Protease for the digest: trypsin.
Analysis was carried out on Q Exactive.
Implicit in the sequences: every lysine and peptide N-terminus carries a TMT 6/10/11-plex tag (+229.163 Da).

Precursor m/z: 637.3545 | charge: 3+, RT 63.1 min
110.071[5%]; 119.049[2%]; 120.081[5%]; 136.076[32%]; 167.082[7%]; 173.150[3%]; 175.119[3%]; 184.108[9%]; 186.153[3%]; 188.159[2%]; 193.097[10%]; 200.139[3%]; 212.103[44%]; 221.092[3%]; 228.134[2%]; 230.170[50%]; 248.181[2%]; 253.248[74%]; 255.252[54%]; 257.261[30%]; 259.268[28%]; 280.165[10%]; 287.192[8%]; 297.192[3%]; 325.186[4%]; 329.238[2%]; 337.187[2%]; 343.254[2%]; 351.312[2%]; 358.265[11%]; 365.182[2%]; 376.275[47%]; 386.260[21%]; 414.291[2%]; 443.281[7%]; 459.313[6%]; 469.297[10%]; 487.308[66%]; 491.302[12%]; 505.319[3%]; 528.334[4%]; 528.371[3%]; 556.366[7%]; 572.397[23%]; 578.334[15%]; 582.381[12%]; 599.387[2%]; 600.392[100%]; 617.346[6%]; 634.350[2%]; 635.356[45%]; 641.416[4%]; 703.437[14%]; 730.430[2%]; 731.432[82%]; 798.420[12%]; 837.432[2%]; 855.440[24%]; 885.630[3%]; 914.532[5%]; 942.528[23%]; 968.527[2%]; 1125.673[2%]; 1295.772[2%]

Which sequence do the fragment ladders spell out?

The neutral mass is 1909.042 Da for the 3+ precursor at m/z 637.3545.

We read the y series from the C-terminus, starting from water plus a proton (19.018):
y1 376.275: +357.257 = K(+229.16)
y2 491.302: +115.027 = D
y3 578.334: +87.032 = S
y4 635.356: +57.022 = G
y5 798.420: +163.064 = Y
y6 855.440: +57.020 = G
y7 968.527: +113.087 = L/I
Last y ion to MH+: 941.52 = a gap (residues unknown)

b ladder as read from the N-terminus, with a proton (1.007) as the base:
b1 287.192: +286.185 = G with the terminal +229.16
b2 386.260: +99.068 = V
b3 487.308: +101.048 = T
b4 600.392: +113.084 = L/I
b5 731.432: +131.040 = M
b7 942.528: +211.096 = possibly N + P (order not shown)

So far the sequence reads GVTLM<gap 211.096>LGYGSDK, with masses in place of the unread parts. Leu and Ile weigh the same, so both are written L.

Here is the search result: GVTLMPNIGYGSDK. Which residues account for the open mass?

Gap 211.096 -> PN (211.096)
The whole peptide comes to 1909.038 Da, against 1909.042 measured.

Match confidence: 99%
Explained peaks: 136.08 -> Y immonium | 184.11 -> internal PN-CO | 193.10 -> internal GY-CO | 200.14 -> internal NI-CO | 212.10 -> internal PN | 221.09 -> internal GY | 228.13 -> internal NI | 230.17 -> tag ion | 287.19 -> b1 | 325.19 -> internal PNI | 358.27 -> a2 | 376.28 -> y1 | 386.26 -> b2 | 459.31 -> a3 | 469.30 -> b3-H2O | 487.31 -> b3 | 491.30 -> y2 | 572.40 -> a4 | 578.33 -> y3 | 582.38 -> b4-H2O | 600.39 -> b4 | 617.35 -> y4-H2O | 635.36 -> y4 | 703.44 -> a5 | 731.43 -> b5 | 798.42 -> y5 | 837.43 -> y6-H2O | 855.44 -> y6 | 914.53 -> a7 | 942.53 -> b7 | 968.53 -> y7